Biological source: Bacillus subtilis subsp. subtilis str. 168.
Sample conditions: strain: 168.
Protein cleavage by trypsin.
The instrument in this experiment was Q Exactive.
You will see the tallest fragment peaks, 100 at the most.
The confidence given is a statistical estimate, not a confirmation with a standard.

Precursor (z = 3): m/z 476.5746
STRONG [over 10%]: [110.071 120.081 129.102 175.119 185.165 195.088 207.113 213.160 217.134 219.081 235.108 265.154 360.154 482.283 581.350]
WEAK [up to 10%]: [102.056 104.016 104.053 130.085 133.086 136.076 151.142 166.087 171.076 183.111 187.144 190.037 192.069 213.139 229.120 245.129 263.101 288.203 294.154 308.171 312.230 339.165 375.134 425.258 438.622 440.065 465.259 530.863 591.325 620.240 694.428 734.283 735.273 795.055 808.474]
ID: PFDMENLVGHIR
Conf.: 99%
PTMs: none | Elemental formula: C63H98N18O18S | Theoretical neutral mass: 1426.7027 Da | Precursor error: -0.5 ppm | Bonds covered: 9 of 11 | Organism: Bacillus subtilis | Measured neutral mass: 1426.702 Da
Marked peaks:
immonium E: 102.06
immonium M: 104.05
immonium H: 110.07
immonium F: 120.08
y1: 175.12
LV-28 internal: 185.17
GH internal: 195.09
LV internal: 213.16
a2: 217.13
FD-28 internal: 235.11
b2: 245.13
FD internal: 263.10
y2: 288.20
VGH internal: 294.15
GHI internal: 308.17
b3: 360.15
MEN internal: 375.13
y3: 425.26
y4-17: 465.26
y4: 482.28
y5: 581.35
b5: 620.24
y6: 694.43
b6: 734.28
y7: 808.47